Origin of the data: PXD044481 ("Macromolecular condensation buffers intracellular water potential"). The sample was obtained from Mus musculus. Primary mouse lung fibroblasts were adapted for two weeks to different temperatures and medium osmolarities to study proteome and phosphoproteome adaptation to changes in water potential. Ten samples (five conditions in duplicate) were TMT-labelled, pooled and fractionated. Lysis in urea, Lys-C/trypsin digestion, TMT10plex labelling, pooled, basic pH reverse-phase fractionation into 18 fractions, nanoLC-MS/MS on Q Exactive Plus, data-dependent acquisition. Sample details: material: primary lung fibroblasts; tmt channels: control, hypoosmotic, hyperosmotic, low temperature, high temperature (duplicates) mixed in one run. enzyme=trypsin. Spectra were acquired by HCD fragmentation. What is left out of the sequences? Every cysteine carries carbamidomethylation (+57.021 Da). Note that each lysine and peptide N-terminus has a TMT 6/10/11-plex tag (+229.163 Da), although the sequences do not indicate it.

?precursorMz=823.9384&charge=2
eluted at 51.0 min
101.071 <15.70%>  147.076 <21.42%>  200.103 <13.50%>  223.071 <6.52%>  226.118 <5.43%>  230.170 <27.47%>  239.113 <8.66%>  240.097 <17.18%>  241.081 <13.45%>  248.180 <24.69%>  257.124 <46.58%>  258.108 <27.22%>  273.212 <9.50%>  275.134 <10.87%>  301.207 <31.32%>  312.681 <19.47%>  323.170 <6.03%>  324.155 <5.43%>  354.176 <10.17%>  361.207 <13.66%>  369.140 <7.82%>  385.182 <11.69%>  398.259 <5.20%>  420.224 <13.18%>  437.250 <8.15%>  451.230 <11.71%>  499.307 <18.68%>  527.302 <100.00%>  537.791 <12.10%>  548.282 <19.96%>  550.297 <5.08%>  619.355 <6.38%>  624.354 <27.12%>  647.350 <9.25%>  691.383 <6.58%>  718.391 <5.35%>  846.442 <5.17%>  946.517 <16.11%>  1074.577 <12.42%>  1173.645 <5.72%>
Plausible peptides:
  APEPPPQQVAQQQ - 99%
Calculated monoisotopic mass: 1645.8627 Da | Precursor error: -0.3 ppm | Share of listed intensity explained: 76% | Protein: Chromodomain-helicase-DNA-binding protein 4 (Chd4, Q6PDQ2) | Residues: 1903-1915 | Taxon: Mus musculus
Assigned peaks: 101.071 immonium Q, 147.076 y1, 200.103 internal AQ, 226.118 internal PQ, 230.170 cleaved tag, 257.124 y2-H2O, 258.108 y2-NH3, 273.212 a1, 275.134 y2, 301.207 b1, 323.170 internal PPQ, 324.155 internal PEP, 354.176 internal PQQ, 385.182 y3-H2O, 398.259 b2, 420.224 internal PPPQ, 451.230 internal PPQQ, 499.307 a3, 527.302 b3, 548.282 internal PPPQQ, 550.297 internal PPQQV, 624.354 b4, 647.350 internal PPPQQV, 946.517 b7, 1074.577 b8, 1173.645 b9